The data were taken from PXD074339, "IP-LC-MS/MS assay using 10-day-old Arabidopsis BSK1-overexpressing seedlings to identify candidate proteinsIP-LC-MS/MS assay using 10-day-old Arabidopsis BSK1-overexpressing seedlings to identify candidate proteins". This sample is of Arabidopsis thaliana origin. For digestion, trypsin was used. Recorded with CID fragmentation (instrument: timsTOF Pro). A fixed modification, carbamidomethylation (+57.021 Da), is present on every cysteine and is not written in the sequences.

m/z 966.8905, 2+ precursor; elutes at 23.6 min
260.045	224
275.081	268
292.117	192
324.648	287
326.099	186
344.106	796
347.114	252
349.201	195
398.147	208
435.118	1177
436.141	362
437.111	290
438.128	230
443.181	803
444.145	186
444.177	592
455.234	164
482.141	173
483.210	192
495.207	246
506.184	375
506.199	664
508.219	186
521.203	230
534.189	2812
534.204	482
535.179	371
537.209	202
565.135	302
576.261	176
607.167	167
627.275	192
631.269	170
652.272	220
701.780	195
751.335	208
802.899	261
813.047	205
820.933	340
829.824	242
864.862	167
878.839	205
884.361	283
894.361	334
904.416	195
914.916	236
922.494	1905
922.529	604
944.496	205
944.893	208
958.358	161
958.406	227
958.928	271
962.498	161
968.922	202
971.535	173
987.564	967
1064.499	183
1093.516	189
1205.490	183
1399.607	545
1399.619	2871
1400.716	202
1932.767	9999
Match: CNCVPPGTYGNYDKCQ - about even, 55%
Precursor neutral mass: 1931.766 Da
Ions assigned:
b2	275.081
b3	435.118
a4	506.184
b4	534.189
y7	884.361
p-NH3++	958.358
y10	1205.490
y12	1399.607